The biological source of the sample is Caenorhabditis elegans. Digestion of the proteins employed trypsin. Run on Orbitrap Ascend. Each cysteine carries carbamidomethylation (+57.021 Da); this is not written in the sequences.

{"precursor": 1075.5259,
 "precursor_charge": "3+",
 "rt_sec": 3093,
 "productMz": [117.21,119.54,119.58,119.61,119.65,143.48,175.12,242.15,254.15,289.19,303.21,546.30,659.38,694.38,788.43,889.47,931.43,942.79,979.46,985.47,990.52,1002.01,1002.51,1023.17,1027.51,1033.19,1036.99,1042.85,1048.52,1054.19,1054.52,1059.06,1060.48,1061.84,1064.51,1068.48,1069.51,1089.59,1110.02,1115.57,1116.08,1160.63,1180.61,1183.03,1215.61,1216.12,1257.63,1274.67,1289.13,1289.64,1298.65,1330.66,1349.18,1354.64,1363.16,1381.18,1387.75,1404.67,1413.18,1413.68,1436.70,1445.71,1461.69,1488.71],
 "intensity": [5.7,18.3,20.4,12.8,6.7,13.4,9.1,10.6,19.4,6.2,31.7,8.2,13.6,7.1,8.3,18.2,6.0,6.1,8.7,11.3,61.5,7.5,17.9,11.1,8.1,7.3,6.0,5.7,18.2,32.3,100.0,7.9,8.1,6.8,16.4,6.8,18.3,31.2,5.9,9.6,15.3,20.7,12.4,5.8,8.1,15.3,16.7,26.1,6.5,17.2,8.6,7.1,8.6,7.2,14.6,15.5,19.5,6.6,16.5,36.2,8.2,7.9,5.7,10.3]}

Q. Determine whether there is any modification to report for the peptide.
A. Yes, namely oxidation on M6 and oxidation on M7.

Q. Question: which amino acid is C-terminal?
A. Residue: lysine (K).

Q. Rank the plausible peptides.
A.
- GTLQTM(+15.99)M(+15.99)AENIRDNTELNAVTTELQDRK	99%

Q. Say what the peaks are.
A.
y2	303.21
y4	546.30
y5	659.38
y6	788.43
y7	889.47
y8	990.52
y9	1089.59
y10	1160.63
y11	1274.67
y12	1387.75
y12++	694.38
y17++	1002.01
y19++	1115.57
y21++	1215.61
y22++	1289.13
y24++	1413.18
b19++	1068.48
b26++	1461.69
y11-NH3	1257.63
y24-CH4SO++	1381.18
y24-NH3++	1404.67
b3-H2O	254.15
precursor-CH4SO+++	1054.19
precursor-H2O+++	1069.51
precursor-CH4SO+++ M+1	1054.52
y19++ M+1	1116.08
y21++ M+1	1216.12
y22++ M+1	1289.64
y24++ M+1	1413.68

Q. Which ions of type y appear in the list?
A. y2, y4, y5, y6, y7, y8, y9, y10, y11, y12, y17, y19, y21, y22 and y24.

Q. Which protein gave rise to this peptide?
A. Chromosome condensation protein dpy-27 (dpy-27, P48996), residues 534 to 561.

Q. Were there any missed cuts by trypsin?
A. 2, located after R12 and R27.